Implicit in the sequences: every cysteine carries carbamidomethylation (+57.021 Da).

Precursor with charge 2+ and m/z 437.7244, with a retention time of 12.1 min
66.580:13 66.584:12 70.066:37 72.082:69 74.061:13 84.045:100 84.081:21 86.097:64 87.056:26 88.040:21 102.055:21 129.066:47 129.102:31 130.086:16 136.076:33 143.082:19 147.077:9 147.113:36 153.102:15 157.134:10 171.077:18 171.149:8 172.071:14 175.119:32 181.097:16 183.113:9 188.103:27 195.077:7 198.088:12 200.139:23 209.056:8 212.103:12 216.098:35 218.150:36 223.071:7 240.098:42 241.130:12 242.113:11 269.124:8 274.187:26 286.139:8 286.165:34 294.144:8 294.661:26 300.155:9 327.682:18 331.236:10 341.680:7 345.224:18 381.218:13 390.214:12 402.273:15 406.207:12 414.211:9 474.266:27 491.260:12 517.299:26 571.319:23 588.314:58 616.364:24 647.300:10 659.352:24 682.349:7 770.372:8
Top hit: NTAPTGWK (99%)
Modified residues: none
Formula: C39H59N11O12
Mass error: -0.3 ppm
Matched intensity: 28%
Bonds covered: 5 of 7
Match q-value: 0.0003
Precursor neutral mass: 873.434 Da
What each peak is: 70.07: imm. P; 74.06: imm. T; 84.08: imm. K-NH3; 87.06: a1; 129.10: y1-H2O; 130.09: y1-NH3; 147.11: y1; 188.10: a2; 198.09: b2-H2O; 216.10: b2; 269.12: b3-H2O; 294.66: y5 2+; 390.21: y3; 491.26: y4; 588.31: y5; 659.35: y6
Apparently also in the isolation window: EQVDALAK, charge 2, m/z 437.24; its peaks: 218.15: y2; 331.24: y3; 402.27: y4; 517.30: y5; 616.36: y6

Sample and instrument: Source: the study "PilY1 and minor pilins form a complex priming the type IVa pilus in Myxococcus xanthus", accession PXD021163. Origin (species): Myxococcus xanthus DK 1622. Conditions of this sample: strain: DK1622 derivative. Proteolysis was carried out with trypsin. Tandem mass spectra were obtained on Q Exactive.